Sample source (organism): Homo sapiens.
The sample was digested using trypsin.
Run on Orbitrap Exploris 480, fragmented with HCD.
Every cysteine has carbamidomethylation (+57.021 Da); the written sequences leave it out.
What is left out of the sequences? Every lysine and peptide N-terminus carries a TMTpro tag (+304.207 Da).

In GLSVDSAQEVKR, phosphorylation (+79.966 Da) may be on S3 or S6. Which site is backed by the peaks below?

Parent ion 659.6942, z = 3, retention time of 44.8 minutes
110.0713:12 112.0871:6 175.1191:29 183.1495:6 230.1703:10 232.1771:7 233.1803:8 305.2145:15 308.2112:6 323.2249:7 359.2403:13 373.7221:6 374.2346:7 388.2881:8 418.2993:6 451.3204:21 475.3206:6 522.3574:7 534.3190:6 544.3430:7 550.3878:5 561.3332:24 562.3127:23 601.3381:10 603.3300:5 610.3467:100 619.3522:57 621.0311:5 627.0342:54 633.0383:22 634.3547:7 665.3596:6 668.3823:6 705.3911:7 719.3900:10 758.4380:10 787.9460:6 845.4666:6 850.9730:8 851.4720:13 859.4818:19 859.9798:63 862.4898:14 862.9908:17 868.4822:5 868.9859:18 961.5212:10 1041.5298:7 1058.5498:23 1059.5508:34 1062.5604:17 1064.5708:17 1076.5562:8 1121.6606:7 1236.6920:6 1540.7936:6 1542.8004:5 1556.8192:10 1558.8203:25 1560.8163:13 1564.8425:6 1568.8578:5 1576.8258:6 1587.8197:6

Ion(s) y_7(2+) at 561.3332, y_7 at 1121.6606 and y_8 at 1236.6920: match for S3, no match for S6. Site assignment: S3 (GLS[Phospho]VDSAQEVKR).

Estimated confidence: near certain
Matched peaks: Imm-R-NH3 = 112.0871, y_1 = 175.1191, whole tag = 305.2145, b_2 = 475.3206, b_3-H3PO4 = 544.3430, y_7(2+) = 561.3332, p-H3PO4(3+) = 627.0342, y_9(2+) = 668.3823, b_5-H3PO4 = 758.4380, b_6-H3PO4 = 845.4666, y_7 = 1121.6606, y_8 = 1236.6920